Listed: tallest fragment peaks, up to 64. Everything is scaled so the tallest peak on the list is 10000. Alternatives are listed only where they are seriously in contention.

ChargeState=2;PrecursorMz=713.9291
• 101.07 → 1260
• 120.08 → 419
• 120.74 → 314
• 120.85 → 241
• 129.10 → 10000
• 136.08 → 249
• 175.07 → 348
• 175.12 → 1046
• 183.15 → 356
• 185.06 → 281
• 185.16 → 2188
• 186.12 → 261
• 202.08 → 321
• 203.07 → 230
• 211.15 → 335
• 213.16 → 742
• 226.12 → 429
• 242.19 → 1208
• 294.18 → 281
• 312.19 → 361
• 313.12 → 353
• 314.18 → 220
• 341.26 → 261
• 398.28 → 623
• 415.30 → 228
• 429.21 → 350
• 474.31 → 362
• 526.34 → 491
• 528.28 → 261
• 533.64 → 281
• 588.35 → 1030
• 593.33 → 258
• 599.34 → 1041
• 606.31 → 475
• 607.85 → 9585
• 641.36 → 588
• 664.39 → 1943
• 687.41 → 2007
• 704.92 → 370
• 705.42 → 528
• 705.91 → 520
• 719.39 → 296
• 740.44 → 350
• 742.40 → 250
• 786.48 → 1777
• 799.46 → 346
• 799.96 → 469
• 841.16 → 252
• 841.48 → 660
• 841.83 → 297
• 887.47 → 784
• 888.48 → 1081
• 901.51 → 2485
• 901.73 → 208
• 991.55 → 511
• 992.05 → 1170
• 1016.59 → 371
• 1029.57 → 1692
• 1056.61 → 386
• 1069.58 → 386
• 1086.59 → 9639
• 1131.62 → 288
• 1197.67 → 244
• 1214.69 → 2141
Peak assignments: 175.12 (y1), 474.31 (y4), 588.35 (y5), 687.41 (y6), 786.48 (y7), 901.51 (y8), 1029.57 (y9), 1086.59 (y10), 1214.69 (y11), 607.85 (y11 2+), 664.39 (y12 2+), 213.16 (b2), 341.26 (b3), 398.28 (b4), 526.34 (b5), 641.36 (b6), 740.44 (b7), 1197.67 (y11-NH3), 599.34 (y11-NH3 2+), 185.16 (a2), 704.92 (parent-H2O 2+), 705.42 (parent-NH3 2+), 186.12 (int. KG), 202.08 (int. NS), 242.19 (int. LK), 314.18 (int. KGQ), 429.21 (int. KGQD), 101.07 (immonium Q)
Best match: VLKGQDVVNSIVR, probability 0.90
Modified residues: none; Elemental formula: C62H111N19O19; Monoisotopic mass: 1425.8304 Da; Precursor error: +9.3 ppm; Protein: Peptidyl-prolyl cis-trans isomerase (Amuc_0949, B2UQP6); Protein's organism: Akkermansia muciniphila

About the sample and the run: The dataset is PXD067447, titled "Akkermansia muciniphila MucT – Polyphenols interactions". The material is from Akkermansia muciniphila ATCC BAA-835. Conditions of this sample: strain: MucT (ATCC BAA-835); material: cells; medium: basal medium; treatment: vehicle control; time: 21 h. Digestion protease: trypsin. The spectra come from Orbitrap Exploris 480, and fragmentation was by HCD.